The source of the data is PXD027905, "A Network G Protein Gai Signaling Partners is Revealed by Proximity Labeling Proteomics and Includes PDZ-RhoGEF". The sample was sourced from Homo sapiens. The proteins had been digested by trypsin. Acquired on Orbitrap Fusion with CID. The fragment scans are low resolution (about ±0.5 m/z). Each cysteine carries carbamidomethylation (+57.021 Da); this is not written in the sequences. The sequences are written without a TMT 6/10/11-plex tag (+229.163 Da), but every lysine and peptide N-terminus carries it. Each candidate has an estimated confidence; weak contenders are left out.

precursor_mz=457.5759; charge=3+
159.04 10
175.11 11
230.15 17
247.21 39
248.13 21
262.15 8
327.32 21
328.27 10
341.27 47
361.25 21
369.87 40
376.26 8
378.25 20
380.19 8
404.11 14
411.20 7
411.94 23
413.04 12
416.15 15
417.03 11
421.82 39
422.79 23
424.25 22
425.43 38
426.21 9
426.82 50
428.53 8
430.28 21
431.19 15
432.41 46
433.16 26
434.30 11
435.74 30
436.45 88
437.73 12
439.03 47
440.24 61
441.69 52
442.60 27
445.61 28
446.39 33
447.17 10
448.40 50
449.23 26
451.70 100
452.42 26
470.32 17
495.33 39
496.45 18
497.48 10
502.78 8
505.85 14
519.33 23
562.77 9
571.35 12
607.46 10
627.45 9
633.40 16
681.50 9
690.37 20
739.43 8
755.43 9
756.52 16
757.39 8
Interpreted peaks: 175.11: y1 +R; 262.15: y2 +S; 361.25: y3 +V; 432.41: y4 +A; 519.33: y5 +S; 633.40: y6 +N; 690.37: y7 +G; 439.03: y8^2 +W; 502.78: y10^2 +GA; 424.25: b2 +HG; 495.33: b3 +A; 681.50: b4 +W; 341.27: b4^2; 369.87: b5^2 +G; 426.82: b6^2 +N; 470.32: b7^2 +S; 505.85: b8^2 +A; 451.70: precursor-H2O^3; 159.04: imm(W)
Best candidate: HGAWGNSAVSR
Probability: 0.99
Runners-up: none close
Modified residues: only the fixed ones; Molecular formula: C56[13C]4H92N19[15N]O17; Mass error: +0.4 ppm; Share of listed intensity explained: 36%; Neutral mass: 1369.706 Da; Order taken from the database: none